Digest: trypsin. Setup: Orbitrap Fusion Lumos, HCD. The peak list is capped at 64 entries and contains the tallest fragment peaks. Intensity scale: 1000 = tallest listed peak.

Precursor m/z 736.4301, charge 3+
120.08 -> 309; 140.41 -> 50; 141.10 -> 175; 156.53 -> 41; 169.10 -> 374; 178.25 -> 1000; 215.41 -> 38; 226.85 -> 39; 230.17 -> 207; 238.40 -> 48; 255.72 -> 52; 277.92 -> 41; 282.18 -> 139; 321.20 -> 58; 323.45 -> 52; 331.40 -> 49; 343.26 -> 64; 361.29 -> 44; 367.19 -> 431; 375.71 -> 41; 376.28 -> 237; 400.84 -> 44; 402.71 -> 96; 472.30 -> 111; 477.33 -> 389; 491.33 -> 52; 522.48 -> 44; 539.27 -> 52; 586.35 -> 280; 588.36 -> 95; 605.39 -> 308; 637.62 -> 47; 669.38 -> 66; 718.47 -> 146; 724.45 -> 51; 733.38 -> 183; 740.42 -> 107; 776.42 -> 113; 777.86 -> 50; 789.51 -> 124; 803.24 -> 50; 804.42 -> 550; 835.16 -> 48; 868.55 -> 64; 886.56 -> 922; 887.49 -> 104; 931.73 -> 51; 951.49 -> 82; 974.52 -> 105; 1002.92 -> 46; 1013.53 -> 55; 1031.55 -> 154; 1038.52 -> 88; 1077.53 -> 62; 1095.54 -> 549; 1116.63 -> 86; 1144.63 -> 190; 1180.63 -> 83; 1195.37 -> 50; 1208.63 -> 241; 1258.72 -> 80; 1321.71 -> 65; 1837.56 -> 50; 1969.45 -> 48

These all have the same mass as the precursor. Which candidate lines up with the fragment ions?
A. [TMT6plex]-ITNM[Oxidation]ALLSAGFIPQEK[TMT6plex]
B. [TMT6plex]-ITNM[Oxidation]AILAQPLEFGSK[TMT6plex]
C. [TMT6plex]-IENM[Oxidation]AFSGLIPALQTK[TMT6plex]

Candidate C.

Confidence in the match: confident
Ion assignments: 120.08 is immonium F | 141.10 is int PA-28 | 169.10 is int PA | 230.17 is whole tag | 282.18 is int IPA | 343.26 is b1 | 376.28 is y1 | 472.30 is b2 | 477.33 is y2 | 491.33 is y7-18^2 | 586.35 is b3 | 588.36 is y3-17 | 605.39 is y3 | 669.38 is b4-64 | 718.47 is y4 | 733.38 is b4 | 740.42 is b5-64 | 776.42 is a5 | 789.51 is y5 | 804.42 is b5 | 868.55 is y6-18 | 886.56 is y6 | 887.49 is b6-64 | 951.49 is b6 | 974.52 is b7-64 | 1031.55 is b8-64 | 1038.52 is b7 | 1077.53 is b8-18 | 1095.54 is b8 | 1144.63 is b9-64 | 1180.63 is a9 | 1208.63 is b9 | 1321.71 is b10